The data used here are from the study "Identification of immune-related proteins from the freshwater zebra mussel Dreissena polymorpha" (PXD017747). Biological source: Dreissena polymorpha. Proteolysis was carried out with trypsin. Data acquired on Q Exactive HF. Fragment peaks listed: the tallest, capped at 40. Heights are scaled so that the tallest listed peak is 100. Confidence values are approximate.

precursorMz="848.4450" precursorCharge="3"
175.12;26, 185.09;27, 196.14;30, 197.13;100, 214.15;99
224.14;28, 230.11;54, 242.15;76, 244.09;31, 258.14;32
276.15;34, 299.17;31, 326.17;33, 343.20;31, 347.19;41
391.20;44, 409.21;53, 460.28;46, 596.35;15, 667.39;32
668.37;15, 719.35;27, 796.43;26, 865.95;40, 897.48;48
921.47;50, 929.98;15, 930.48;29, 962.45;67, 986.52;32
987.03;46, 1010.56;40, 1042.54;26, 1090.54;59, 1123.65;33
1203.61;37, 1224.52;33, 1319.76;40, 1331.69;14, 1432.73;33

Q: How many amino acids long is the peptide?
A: Length: 23 residues.

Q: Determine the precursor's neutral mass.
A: The neutral mass is 2542.313 Da, from (m/z − 1.00728) × 3.

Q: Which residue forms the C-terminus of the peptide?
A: K = lysine.

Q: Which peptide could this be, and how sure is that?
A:
1) QLTTQLQGLQTQLKNEGSDLAEK (0.99)

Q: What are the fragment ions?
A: 276.15 -> y2, 347.19 -> y3, 460.28 -> y4, 719.35 -> y7, 962.45 -> y9, 1090.54 -> y10, 1203.61 -> y11, 1331.69 -> y12, 1432.73 -> y13, 865.95 -> y16(2+), 929.98 -> y17(2+), 986.52 -> y18(2+), 242.15 -> b2, 343.20 -> b3, 1042.54 -> b19(2+), 258.14 -> y2-18, 921.47 -> y17-17(2+), 224.14 -> b2-18, 326.17 -> b3-17, 667.39 -> b6-18, 668.37 -> b6-17, 796.43 -> b7-17, 214.15 -> a2, 230.11 -> TQ internal, 244.09 -> NE internal, 299.17 -> LQG internal, 930.48 -> y17(2+) iso1, 987.03 -> y18(2+) iso1

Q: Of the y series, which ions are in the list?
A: y2, y3, y4, y7, y9, y10, y11, y12, y13, y16, y17 and y18.

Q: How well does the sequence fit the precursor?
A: Calculation gives m/z 848.4486, hence an error of -4.2 ppm.